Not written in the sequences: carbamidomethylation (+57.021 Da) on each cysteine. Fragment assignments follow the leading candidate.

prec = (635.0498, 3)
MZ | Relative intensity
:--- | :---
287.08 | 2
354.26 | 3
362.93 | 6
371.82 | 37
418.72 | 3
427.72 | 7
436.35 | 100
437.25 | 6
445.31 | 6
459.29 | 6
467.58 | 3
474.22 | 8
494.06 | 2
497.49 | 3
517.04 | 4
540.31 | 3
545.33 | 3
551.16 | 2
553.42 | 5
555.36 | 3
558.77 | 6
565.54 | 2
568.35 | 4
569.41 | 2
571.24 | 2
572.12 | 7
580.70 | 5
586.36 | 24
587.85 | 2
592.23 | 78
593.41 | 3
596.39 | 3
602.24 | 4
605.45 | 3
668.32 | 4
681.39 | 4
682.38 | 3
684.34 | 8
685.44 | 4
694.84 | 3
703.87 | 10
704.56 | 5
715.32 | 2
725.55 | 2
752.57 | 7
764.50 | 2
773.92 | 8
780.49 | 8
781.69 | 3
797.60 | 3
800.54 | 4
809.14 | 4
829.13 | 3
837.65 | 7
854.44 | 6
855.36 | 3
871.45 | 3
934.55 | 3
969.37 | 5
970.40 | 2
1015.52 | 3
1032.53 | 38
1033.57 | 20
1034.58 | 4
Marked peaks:
436.35,y8++
474.22,y4
568.35,b5
586.36,b16+++
681.39,b6
703.87,y13++
780.49,b7
781.69,b7 M+1
871.45,y8
1032.53,b9
1033.57,b9 M+1
Best match: VLKRALVHDGLARGIRE
Est. probability: 99%
Modifications: none; Molecular formula: C83H147N29O22; Theoretical neutral mass: 1902.1275 Da; Error: +0.0 ppm; Intensity explained: 41%; Bonds covered: 7 of 16; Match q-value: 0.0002; Stretches of unproven order: V1-R4, H8-D9, G10-R13, G14-R16

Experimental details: Source species: Schizosaccharomyces pombe OY26. The sample: strain: oy26; material: whole cell lysate; extract: in-gel digest with GluC. Protease: Glu-C. Mass spectrometer LTQ Orbitrap Elite, fragmentation CID. Expect fragment mass errors of up to 0.5 m/z.